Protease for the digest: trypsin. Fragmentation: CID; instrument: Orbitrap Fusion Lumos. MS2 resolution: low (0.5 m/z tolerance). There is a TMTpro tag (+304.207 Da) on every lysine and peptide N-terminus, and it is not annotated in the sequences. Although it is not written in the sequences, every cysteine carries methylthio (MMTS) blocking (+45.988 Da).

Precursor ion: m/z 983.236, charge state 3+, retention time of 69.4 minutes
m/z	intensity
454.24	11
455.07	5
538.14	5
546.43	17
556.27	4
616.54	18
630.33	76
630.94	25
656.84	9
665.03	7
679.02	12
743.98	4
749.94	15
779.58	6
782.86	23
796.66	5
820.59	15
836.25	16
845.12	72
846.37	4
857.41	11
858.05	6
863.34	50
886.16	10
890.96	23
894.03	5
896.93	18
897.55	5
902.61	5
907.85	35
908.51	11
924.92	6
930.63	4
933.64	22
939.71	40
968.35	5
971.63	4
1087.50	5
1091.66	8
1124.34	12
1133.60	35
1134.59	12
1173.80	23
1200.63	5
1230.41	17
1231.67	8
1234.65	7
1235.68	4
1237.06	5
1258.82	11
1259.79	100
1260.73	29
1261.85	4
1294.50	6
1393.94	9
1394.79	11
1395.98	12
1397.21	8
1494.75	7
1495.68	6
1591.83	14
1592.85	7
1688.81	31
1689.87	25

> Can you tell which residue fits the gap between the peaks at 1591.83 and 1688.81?
The peaks are 96.98 apart, matching proline (P) with residue mass 97.05.

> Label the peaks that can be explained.
1133.60,y10
1234.65,y11
1494.75,y13
1591.83,y14
796.66,y14^2
1688.81,y15
845.12,y15^2
1237.06,y20^2
454.24,b3^2
1091.66,b5
546.43,b5^2
1259.79,b7
630.33,b7^2
679.02,b8^2
908.51,b12^2
1124.34,b16^2
749.94,b16^3
1173.80,b17^2
782.86,b17^3
1230.41,b18^2
1294.50,b19^2
863.34,b19^3
896.93,b20^3
820.59,b18^3 or y7-H2O
939.71,y8 or b21^3
1134.59,y10 13C
1235.68,y11 13C
1260.73,b7 13C
1495.68,y13 13C
1592.85,y14 13C
1689.87,y15 13C

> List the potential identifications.
GIKPSPAPPPYTPPTHVLQTQI
Confidence in the match: near certain

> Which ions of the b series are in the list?
b3, b5, b7, b8, b12, b16, b17, b18, b19 and b20.

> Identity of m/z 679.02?
m/z 679.02: b8^2, the first 8 residues (GIKPSPAP), charge 2+.